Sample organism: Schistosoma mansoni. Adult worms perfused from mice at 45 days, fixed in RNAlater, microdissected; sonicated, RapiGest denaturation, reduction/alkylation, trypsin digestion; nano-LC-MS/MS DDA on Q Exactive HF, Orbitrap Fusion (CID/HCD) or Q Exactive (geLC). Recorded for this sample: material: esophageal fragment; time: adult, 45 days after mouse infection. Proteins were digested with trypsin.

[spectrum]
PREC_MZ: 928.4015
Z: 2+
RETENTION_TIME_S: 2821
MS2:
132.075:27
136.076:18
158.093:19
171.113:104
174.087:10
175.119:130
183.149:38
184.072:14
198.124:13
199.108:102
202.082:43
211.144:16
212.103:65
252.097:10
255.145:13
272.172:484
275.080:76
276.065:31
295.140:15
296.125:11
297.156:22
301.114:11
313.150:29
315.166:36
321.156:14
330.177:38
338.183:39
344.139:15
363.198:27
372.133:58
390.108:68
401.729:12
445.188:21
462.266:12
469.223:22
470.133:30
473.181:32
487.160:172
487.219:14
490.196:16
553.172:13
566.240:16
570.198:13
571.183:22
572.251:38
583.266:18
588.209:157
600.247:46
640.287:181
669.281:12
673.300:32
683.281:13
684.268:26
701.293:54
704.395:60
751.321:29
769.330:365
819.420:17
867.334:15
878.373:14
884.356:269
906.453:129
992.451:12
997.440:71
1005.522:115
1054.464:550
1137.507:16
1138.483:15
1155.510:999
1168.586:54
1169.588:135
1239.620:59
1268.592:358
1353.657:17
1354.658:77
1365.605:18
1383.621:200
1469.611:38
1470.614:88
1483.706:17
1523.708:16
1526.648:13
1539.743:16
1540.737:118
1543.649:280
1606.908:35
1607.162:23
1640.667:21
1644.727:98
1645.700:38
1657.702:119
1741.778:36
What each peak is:
175.12 → y1
338.18 → y2
469.22 → y3
583.27 → y4
640.29 → y5
769.33 → y6
884.36 → y7
997.44 → y8
1054.46 → y9
1155.51 → y10
1268.59 → y11
1383.62 → y12
1543.65 → y13
1657.70 → y14
199.11 → b2
313.15 → b3
473.18 → b4
588.21 → b5
701.29 → b6
158.09 → y1-17
321.16 → y2-17
566.24 → y4-17
751.32 → y6-18
867.33 → y7-17
1137.51 → y10-18
1138.48 → y10-17
1365.61 → y12-18
1640.67 → y14-17
295.14 → b3-18
296.13 → b3-17
570.20 → b5-18
571.18 → b5-17
683.28 → b6-18
684.27 → b6-17
171.11 → a2
445.19 → a4
673.30 → a6
212.10 → internal PN
275.08 → internal NC[+57.0215]
276.07 → internal C[+57.0215]D
301.11 → internal EGN
372.13 → internal PNC[+57.0215]
390.11 → internal NC[+57.0215]D
487.16 → internal PNC[+57.0215]D
490.20 → internal C[+57.0215]DIT
600.25 → internal PNC[+57.0215]DI
136.08 → immonium Y
Peptide: TPNC[+57.0215]DITGLDEGNMYR (very high)
Mods: carbamidomethylation on C4
Bond coverage: 14 of 15
Precursor neutral mass: 1854.788 Da
Order not fixed by the main ion series: T1-P2
Probable co-eluting peptide: NSIGENAYVSDEIVTSR, charge 2, m/z 927.45; its peaks: b2 202.08, b3 315.17, y3 363.20, y4 462.27, y6 704.40, y7 819.42, y8 906.45, y9 1005.52, y10 1168.59, y11 1239.62, y12 1353.66